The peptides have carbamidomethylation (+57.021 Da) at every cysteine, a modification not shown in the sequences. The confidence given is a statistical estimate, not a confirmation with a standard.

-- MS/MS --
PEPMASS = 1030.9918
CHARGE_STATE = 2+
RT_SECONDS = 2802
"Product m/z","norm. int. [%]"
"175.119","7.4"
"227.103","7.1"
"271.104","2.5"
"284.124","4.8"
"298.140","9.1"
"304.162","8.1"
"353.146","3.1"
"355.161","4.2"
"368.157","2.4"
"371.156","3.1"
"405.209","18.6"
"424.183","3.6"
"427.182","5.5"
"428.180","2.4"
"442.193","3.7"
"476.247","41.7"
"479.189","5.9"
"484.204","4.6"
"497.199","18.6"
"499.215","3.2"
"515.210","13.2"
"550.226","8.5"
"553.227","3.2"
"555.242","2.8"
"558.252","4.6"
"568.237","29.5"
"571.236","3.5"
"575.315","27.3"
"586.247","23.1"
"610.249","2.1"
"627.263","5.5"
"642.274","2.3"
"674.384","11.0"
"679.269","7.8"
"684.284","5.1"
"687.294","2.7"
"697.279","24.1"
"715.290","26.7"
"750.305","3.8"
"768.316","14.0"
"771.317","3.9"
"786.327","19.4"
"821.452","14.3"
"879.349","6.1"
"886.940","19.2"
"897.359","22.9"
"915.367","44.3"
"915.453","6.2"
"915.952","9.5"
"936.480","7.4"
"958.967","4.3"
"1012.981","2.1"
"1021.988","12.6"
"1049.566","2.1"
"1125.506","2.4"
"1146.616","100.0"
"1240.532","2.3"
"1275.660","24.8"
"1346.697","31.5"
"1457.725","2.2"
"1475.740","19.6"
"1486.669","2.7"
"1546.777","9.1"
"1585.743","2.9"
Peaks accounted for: 175.119 -> y1, 304.162 -> y2, 405.209 -> y3, 476.247 -> y4, 575.315 -> y5, 674.384 -> y6, 821.452 -> y7, 936.480 -> y8, 1049.566 -> y9, 1146.616 -> y10, 1275.660 -> y11, 1346.697 -> y12, 1475.740 -> y13, 1546.777 -> y14, 886.940 -> y16++, 915.453 -> y17++, 958.967 -> y18++, 515.210 -> b6, 586.247 -> b7, 715.290 -> b8, 786.327 -> b9, 915.367 -> b10, 1125.506 -> b12, 1240.532 -> b13, 1486.669 -> b15, 1585.743 -> b16, 1457.725 -> y13-H2O, 271.104 -> b4-H2O, 368.157 -> b5-H2O, 497.199 -> b6-H2O, 568.237 -> b7-H2O, 697.279 -> b8-H2O, 768.316 -> b9-H2O, 897.359 -> b10-H2O, 558.252 -> a7, 687.294 -> a8, 1021.988 -> precursor-H2O++, 227.103 -> internal PE, 284.124 -> internal GPE, 298.140 -> internal PEA, 355.161 -> internal GPEA, 371.156 -> internal SGPE, 427.182 -> internal PEAE, 627.263 -> internal PEAEAE, 915.952 -> y17++ iso1
Rank 1: SGSGPEAEAEPLDFVVATER
Est. probability: 99%
Modified residues: none
Chemical formula: C88H137N23O34
Error: -0.4 ppm
Share of listed intensity explained: 90%
Backbone bonds with an ion: 17 of 19
Measured neutral mass: 2059.969 Da

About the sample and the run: Recorded for this sample: run type: standard. Acquired with HCD fragmentation. Source: synthetic peptides.